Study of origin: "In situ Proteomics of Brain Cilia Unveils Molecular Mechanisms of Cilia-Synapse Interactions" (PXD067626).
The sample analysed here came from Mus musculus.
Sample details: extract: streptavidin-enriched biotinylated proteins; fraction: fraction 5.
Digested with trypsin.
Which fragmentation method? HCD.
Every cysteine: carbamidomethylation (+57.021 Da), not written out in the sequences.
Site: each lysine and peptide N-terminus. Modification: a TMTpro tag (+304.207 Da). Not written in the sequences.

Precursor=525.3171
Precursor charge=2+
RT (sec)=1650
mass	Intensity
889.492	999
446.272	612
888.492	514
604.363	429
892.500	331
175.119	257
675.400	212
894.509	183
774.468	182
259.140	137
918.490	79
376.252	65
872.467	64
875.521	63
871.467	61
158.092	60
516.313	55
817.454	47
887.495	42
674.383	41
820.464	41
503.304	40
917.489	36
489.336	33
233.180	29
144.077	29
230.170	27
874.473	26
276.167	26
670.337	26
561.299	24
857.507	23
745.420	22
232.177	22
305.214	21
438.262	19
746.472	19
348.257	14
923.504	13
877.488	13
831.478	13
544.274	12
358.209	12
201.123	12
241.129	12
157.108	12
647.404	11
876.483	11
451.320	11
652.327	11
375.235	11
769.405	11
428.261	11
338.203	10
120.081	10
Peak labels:
y1: 175.119
y2: 276.167
y3: 375.235
y4: 446.272
y5: 561.299
y6: 674.383
b1: 376.252
b2: 489.336
b3: 604.363
b4: 675.400
b5: 774.468
b6: 875.521
y1-H2O: 157.108
y1-NH3: 158.092
y2-NH3: 259.140
y3-NH3: 358.209
y4-H2O: 428.261
y5-NH3: 544.274
b6-H2O: 857.507
a1: 348.257
a4: 647.404
a5: 746.472
precursor-H2O(2+): 516.313
int. VT: 201.123
intact tag: 305.214
Candidate: ALDAVTR [near certain]
PTMs: only the fixed ones
Share of listed intensity explained: 46%
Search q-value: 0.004
Protein match: Glycerol-3-phosphate dehydrogenase, mitochondrial (Gpd2, Q64521)
Organism: Mus musculus
Neutral mass: 1048.620 Da
Order not fixed by the main ion series: none